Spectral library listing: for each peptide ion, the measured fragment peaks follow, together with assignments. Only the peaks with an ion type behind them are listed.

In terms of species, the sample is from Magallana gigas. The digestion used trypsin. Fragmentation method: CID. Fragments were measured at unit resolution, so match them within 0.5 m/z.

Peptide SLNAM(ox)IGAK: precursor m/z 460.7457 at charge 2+
173.13 : 0.230 <a2>
201.06 : 0.170 <b2>
275.33 : 0.041 <y3>
315.31 : 0.031 <b3>
360.77 : 0.117 <y7++>
386.17 : 0.036 <b4>
388.37 : 0.043 <y4>
452.02 : 0.396 <precursor-H2O++>
533.35 : 0.020 <b5>
535.41 : 0.057 <y5>
606.37 : 0.176 <y6>
646.42 : 0.020 <b6>
720.40 : 1.000 <y7>
756.27 : 0.021 <b8-H2O>
774.42 : 0.034 <b8>
Confidence in the match: 99%

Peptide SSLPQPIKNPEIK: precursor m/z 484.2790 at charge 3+
175.05 : 0.024 <b2>
260.22 : 0.031 <y2>
270.11 : 0.083 <b3-H2O>
288.10 : 0.016 <b3>
426.48 : 0.082 <b8++ or y11+++>
582.61 : 1.000 <y10++>
639.15 : 0.523 <y11++>
682.69 : 0.035 <y12++>
938.56 : 0.013 <y8>
Confidence in the match: 99%

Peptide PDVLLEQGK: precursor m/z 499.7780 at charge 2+
213.04 : 0.414 <b2>
312.15 : 0.474 <b3>
461.39 : 0.425 <y4>
490.51 : 0.493 <precursor-H2O++>
520.22 : 0.139 <b5-H2O>
538.27 : 0.256 <b5>
539.46 : 0.069 <b5 13C>
574.35 : 0.595 <y5>
575.30 : 0.069 <y5 13C>
667.32 : 0.247 <b6>
687.47 : 1.000 <y6>
Confidence in the match: 99%